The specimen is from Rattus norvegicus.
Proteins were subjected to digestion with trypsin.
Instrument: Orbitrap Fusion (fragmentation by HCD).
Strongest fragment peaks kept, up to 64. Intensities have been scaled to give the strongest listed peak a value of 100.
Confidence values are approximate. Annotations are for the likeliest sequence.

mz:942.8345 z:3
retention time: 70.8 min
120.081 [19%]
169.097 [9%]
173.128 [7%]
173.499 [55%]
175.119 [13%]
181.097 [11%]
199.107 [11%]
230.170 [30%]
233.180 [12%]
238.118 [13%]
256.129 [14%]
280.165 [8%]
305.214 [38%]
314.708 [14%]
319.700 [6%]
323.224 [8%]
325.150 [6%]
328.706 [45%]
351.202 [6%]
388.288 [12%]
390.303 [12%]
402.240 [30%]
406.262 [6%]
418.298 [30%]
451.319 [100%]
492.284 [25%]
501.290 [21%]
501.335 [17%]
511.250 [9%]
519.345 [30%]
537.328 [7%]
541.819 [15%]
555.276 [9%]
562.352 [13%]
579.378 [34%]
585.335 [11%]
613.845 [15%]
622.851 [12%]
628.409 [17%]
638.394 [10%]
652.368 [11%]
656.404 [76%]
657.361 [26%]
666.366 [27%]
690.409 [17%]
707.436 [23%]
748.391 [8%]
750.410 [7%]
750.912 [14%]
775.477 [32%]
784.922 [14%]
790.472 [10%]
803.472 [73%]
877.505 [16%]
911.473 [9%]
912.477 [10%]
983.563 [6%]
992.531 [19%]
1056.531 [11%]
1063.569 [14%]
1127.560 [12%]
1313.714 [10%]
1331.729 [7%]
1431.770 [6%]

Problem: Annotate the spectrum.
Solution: 451.319 is y1, 656.404 is b3, 803.472 is b4, 328.706 is b3^2, 305.214 is cleaved tag, 579.378 is y2, 775.477 is a4, 402.240 is b4^2, 418.298 is b1, 519.345 is b2, 666.366 is b10^2, 657.361 is b10-H2O^2, 492.284 is b6-H2O^2, 707.436 is y3, 501.290 is b6^2, 992.531 is y6-CH4SO, 120.081 is Imm-F, 628.409 is a3, 690.409 is y3-NH3, 501.335 is b2-H2O, 877.505 is y5-CH4SO, 613.845 is b9-H2O^2, 541.819 is b7-H2O^2, 256.129 is int(SPA), 784.922 is b13-H2O^2, 1063.569 is y7-CH4SO, 238.118 is int(SPA-H2O), 562.352 is y2-NH3, 390.303 is a1, 622.851 is b9^2, 1127.560 is y7, 1056.531 is y6, 585.335 is b8-H2O^2, 199.107 is int(PT), 181.097 is int(PT-H2O), 638.394 is b3-H2O, 790.472 is y4-CH4SO, 1313.714 is b10-H2O, 169.097 is int(PA), 555.276 is y7-H2O^2, 748.391 is y11^2, 750.410 is b12^2, 1331.729 is b10, 1431.770 is y11-CH4SO, 983.563 is b6-H2O, 319.700 is b3-H2O^2

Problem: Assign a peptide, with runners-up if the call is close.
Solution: (+304.21)-LTHFPTVSGSPASLADSM(+15.99)QQK(+304.21)
Confidence: 99%
Not ruled out: -